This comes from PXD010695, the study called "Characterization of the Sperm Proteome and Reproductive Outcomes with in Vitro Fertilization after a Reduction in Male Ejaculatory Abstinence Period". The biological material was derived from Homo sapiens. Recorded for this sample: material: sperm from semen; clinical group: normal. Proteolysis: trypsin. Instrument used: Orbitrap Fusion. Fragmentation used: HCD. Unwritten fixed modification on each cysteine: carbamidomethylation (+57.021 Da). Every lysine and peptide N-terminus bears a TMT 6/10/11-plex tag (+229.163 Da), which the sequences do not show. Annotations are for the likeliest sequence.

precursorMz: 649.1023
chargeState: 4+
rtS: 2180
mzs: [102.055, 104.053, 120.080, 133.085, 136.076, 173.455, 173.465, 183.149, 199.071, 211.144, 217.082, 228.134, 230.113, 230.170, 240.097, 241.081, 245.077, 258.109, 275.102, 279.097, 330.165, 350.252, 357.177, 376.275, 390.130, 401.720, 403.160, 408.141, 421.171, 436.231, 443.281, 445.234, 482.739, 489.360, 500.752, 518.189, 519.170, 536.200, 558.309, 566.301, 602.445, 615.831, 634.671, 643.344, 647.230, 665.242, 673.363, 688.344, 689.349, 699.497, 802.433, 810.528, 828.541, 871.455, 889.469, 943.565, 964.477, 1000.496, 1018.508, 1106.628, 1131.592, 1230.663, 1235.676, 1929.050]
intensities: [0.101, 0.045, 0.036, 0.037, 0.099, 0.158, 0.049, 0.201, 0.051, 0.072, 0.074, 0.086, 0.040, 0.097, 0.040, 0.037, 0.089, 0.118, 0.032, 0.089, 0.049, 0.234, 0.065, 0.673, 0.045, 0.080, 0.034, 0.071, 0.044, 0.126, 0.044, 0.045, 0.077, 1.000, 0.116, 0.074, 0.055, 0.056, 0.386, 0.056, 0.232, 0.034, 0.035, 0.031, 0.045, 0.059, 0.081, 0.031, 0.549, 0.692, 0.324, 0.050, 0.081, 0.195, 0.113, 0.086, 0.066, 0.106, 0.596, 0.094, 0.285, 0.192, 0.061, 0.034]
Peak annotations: 489.360: y2 | 699.497: y4 | 376.275: y1 | 1018.508: b7 | 689.349: b4 | 558.309: b3 | 802.433: b5 | 1131.592: b8 | 350.252: y4++ | 602.445: y3 | 183.149: int. PI-CO | 871.455: b6-H2O | 1230.663: b9 | 258.109: int. QE | 889.469: b6 | 1000.496: b7-H2O | 102.055: imm. E | 136.076: imm. Y | 230.170: whole tag | 1106.628: y7 | 279.097: int. YD | 245.077: int. DE | 943.565: y6 | 228.134: int. VQ | 828.541: y5 | 673.363: y9-H2O++ | 217.082: int. SE | 211.144: int. PI | 408.141: int. EYD | 357.177: int. VQE | 1235.676: y8 | 536.200: int. QEYD | 199.071: int. SE-H2O | 810.528: y5-H2O | 330.165: int. LSE | 390.130: int. EYD-H2O | 104.053: imm. M | 421.171: int. QEY | 443.281: b2 | 240.097: int. QE-H2O | 230.113: int. QE-CO | 403.160: int. QEY-H2O
Match: NVDMLSELVQEYDEPILK (confidence 0.99)
Formula: C110[13C]8H191N23[15N]2O37S; Calculated mass: 2592.3763 Da; Precursor error: +1.5 ppm; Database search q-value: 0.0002; Source protein: Nucleosome assembly protein 1-like 4 (NAP1L4, Q99733); Measured neutral mass: 2592.380 Da; Residues the ladder does not order: N1-V2